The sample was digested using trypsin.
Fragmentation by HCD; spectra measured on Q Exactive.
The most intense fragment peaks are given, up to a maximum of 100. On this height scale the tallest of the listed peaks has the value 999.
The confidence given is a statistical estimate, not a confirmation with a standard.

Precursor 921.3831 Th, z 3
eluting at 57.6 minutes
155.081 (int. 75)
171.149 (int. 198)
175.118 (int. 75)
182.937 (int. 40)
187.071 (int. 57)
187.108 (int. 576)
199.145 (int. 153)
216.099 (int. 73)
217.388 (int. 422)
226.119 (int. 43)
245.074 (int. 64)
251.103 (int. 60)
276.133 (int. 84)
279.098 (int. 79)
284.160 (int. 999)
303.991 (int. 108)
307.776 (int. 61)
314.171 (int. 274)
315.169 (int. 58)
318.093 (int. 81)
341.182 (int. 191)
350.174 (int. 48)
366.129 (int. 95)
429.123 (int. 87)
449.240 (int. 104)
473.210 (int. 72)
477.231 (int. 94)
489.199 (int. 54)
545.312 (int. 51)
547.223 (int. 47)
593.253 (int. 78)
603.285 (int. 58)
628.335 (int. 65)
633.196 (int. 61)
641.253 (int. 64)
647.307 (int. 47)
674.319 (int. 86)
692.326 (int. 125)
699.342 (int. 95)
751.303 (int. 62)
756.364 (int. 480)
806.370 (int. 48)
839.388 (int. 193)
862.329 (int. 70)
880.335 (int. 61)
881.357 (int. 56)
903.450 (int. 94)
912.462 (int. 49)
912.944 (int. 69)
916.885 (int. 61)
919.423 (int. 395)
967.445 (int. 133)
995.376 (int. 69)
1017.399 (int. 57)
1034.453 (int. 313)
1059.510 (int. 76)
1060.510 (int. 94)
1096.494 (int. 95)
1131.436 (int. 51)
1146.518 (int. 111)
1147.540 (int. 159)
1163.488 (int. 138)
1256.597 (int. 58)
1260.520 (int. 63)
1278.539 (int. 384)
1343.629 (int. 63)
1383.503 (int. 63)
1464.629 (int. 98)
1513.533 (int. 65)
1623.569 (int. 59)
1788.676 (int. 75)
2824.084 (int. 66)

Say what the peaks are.
187.108 y2 +PA | 284.160 y3 +P | 341.182 y4 +G | 699.342 y7 +RDS | 350.174 y7++ | 756.364 y8 +G | 919.423 y9 +Y | 1034.453 y10 +D | 1163.488 y11 +E | 199.145 b2 +VV | 314.171 b3 +D | 477.231 b4 +Y | 692.326 b6 +SQ | 839.388 b7 +F | 967.445 b8 +Q | 1096.494 b9 +E | 1260.520 y12-H2O | 674.319 b6-H2O | 171.149 a2 | 449.240 a4 | 155.081 internal-GP | 187.071 internal-DA | 216.099 internal-SQ | 245.074 internal-DE | 251.103 internal-YS | 276.133 internal-QF | 279.098 internal-DY | 318.093 internal-SDD | 366.129 internal-DYS

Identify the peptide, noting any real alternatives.
VVDYSQFQESDDADEDYGRDSGPPA, secure, 99%